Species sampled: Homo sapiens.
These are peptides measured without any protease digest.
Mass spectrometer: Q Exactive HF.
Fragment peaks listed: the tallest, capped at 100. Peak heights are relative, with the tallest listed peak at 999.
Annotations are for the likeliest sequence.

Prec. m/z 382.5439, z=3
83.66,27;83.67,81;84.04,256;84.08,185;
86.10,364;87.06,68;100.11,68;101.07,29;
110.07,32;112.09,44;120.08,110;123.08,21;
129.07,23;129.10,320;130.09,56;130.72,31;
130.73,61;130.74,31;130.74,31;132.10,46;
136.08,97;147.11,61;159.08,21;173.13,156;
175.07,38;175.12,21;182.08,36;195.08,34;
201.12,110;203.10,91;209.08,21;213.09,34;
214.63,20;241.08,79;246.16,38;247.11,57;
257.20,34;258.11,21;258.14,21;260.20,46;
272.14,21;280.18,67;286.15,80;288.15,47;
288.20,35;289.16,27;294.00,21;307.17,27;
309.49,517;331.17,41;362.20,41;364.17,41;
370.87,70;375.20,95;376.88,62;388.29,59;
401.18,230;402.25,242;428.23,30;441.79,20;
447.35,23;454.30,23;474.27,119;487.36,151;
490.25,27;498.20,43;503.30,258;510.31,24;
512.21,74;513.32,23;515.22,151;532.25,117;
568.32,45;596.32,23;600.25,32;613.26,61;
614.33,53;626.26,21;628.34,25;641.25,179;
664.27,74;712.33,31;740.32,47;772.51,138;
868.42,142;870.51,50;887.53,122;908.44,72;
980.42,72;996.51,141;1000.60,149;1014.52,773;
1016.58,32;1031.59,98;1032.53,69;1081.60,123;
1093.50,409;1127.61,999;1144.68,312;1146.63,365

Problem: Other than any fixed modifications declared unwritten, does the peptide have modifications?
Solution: No reportable modification.

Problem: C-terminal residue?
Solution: L/I, that is, leucine or isoleucine.

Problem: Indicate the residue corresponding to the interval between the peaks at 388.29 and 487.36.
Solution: The gap equals 99.07 and corresponds to valine (V), which has a residue mass of 99.07.

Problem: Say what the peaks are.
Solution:
132.10  y1 +L
260.20  y2 +K
388.29  y3 +K
487.36  y4 +V
772.51  y6 +RE
887.53  y7 +D
1016.58  y8 +E
1014.52  b8
870.51  y7-NH3
241.08  b2-H2O
512.21  b4-H2O
641.25  b5-H2O
740.32  b6-H2O
868.42  b7-H2O
996.51  b8-H2O
401.18  internal EDR
513.32  internal REVK
84.04  E-H2O immonium
84.08  K-NH3 immonium
86.10  L/I immonium
112.09  R-NH3 immonium

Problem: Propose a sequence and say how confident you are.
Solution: EEDREVKKL
Certainty: firm, 99%
Not ruled out: -

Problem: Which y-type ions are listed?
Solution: y1, y2, y3, y4, y6, y7 and y8.

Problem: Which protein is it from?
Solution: Ras association domain-containing protein 2 (RASSF2, P50749), residues 293 to 301.

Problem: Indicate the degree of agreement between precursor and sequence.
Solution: The error is +0.9 ppm, given a calculated m/z of 382.5435.

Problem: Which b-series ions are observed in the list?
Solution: b8.